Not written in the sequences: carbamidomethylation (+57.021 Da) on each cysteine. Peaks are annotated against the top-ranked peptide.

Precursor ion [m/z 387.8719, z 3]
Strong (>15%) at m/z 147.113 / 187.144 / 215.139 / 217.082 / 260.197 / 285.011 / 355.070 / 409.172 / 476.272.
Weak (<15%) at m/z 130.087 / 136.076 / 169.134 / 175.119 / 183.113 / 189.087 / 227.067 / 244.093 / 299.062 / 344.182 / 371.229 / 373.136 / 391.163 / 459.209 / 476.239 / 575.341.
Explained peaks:
130.087  y1-NH3
147.113  y1
187.144  a2
189.087  int(SE-CO)
215.139  b2
217.082  int(SE)
244.093  int(DQ)
260.197  y2
344.182  b3
371.229  y3-H2O
373.136  int(EDQ)
459.209  b4
476.272  y4
575.341  y5
Best match: TLEDQVSELK (99%)
Mods: none | Theoretical neutral mass: 1160.5925 Da | Error: +1.2 ppm | Matched intensity: 71% | Cleavages seen: 7 of 9 | Order not shown by the fragments: T1-L2, S7-E8

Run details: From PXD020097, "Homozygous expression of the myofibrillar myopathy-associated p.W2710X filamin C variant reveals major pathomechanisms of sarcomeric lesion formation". The sample comes from Mus musculus. Recorded for this sample: material: soleus muscle fiber sarcoplasm, laser-microdissected; extract: tryptic digest. Peptides were produced with trypsin as the protease. Run on Q Exactive.